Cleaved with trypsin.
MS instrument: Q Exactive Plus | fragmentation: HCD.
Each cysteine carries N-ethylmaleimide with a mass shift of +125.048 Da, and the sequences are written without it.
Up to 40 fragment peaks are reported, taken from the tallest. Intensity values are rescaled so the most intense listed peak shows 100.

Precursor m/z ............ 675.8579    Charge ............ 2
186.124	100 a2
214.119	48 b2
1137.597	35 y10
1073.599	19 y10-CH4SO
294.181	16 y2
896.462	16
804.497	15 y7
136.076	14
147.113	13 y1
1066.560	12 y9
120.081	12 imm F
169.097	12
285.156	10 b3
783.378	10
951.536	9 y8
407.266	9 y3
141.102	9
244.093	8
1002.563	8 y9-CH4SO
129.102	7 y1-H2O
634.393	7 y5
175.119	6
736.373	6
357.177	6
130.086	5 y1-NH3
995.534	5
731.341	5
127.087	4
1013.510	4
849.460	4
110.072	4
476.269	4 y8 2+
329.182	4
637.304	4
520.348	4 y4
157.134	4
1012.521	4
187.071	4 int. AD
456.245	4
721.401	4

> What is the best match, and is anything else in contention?
NVADM[+15.9949]GLNILFK [almost certain, 99%]